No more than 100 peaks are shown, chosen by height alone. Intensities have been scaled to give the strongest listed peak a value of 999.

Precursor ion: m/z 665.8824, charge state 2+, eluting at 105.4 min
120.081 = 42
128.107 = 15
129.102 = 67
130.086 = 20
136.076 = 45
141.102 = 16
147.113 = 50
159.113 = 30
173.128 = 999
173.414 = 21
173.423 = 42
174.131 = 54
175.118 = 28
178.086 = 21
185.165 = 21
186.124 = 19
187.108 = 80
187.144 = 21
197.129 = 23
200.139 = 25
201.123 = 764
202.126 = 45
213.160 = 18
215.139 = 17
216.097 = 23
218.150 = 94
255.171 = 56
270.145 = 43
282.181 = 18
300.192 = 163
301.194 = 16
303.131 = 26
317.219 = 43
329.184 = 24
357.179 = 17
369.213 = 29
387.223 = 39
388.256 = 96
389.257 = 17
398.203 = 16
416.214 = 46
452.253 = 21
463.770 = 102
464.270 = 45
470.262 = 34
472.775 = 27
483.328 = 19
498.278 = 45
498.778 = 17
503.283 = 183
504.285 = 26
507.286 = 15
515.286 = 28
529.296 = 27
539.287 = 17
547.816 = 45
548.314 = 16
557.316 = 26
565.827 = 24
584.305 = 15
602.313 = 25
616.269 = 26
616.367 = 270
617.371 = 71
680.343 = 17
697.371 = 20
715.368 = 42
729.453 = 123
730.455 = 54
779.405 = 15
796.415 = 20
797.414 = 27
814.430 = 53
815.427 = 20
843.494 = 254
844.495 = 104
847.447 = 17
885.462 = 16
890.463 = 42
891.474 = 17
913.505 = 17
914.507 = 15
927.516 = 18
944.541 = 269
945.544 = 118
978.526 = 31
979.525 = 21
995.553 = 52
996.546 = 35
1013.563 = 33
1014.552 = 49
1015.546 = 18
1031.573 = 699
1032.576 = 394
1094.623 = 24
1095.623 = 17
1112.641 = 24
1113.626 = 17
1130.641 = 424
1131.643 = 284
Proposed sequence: SIVSTNLIDAVAK - very high
Mods: none | Cleavages seen: 11 of 12 | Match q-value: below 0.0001
Peak labels: 147.113 (y(1)) | 218.150 (y(2)) | 317.219 (y(3)) | 388.256 (y(4)) | 503.283 (y(5)) | 616.367 (y(6)) | 729.453 (y(7)) | 843.494 (y(8)) | 944.541 (y(9)) | 472.775 (y(9)^2+) | 1031.573 (y(10)) | 1130.641 (y(11)) | 565.827 (y(11)^2+) | 201.123 (b(2)) | 300.192 (b(3)) | 387.223 (b(4)) | 602.313 (b(6)) | 1014.552 (b(10)) | 1113.626 (b(11)) | 129.102 (y(1)-H2O) | 130.086 (y(1)-NH3) | 200.139 (y(2)-H2O) | 927.516 (y(9)-NH3) | 463.770 (y(9)-H2O^2+) | 1013.563 (y(10)-H2O) | 507.286 (y(10)-H2O^2+) | 1112.641 (y(11)-H2O) | 557.316 (y(11)-NH3^2+) | 282.181 (b(3)-H2O) | 369.213 (b(4)-H2O) | 470.262 (b(5)-H2O) | 584.305 (b(6)-H2O) | 173.128 (a(2)) | 159.113 (VS-CO internal) | 185.165 (IV-CO internal) | 187.108 (VS internal) | 213.160 (IV internal) | 216.097 (TN internal) | 303.131 (STN internal) | 329.184 (TNL internal) | 357.179 (DAVA internal) | 416.214 (STNL internal) | 174.131 (a(2) isotope) | 202.126 (b(2) isotope) | 301.194 (b(3) isotope) | 389.257 (y(4) isotope) | 464.270 (y(9)-H2O^2+ isotope) | 504.285 (y(5) isotope) | 617.371 (y(6) isotope) | 730.455 (y(7) isotope) | 844.495 (y(8) isotope) | 945.544 (y(9) isotope) | 1032.576 (y(10) isotope) | 1131.643 (y(11) isotope)

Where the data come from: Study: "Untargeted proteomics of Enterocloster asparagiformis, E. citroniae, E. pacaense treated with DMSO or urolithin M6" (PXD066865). Recorded for this sample: material: cell lysate; treatment: vehicle (DMSO); time: 4 h. Digested with trypsin. MS instrument: Orbitrap Fusion.